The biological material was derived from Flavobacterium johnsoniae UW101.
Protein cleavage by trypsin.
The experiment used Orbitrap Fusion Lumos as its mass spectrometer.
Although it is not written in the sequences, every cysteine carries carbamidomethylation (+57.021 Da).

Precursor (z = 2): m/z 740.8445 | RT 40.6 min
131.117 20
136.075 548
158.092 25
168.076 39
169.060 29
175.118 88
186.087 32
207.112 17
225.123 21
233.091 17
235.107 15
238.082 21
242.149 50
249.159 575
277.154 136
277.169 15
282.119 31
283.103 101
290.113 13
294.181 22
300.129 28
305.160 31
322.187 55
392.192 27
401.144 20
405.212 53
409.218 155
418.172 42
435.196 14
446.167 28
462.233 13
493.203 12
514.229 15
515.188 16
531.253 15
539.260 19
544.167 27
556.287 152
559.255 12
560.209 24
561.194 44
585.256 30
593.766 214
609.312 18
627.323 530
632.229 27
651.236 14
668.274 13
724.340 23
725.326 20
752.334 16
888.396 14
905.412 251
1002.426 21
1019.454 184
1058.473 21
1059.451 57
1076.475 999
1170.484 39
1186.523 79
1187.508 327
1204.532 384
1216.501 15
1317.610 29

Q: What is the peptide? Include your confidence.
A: YLQGNYDAFSFR
Confidence: 99%
Other candidates: none in contention

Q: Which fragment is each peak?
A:
175.118	y1
322.187	y2
409.218	y3
556.287	y4
627.323	y5
905.412	y7
1019.454	y8
1076.475	y9
1204.532	y10
1317.610	y11
277.154	b2
405.212	b3
462.233	b4
158.092	y1-NH3
305.160	y2-NH3
392.192	y3-NH3
539.260	y4-NH3
609.312	y5-H2O
724.340	y6-H2O
725.326	y6-NH3
1002.426	y8-NH3
1058.473	y9-H2O
1059.451	y9-NH3
1186.523	y10-H2O
1187.508	y10-NH3
593.766	y10-H2O^2
559.255	b5-NH3
249.159	a2
186.087	internal QG
207.112	internal FS-CO
235.107	internal FS
242.149	internal LQ
300.129	internal QGN
136.075	Y immonium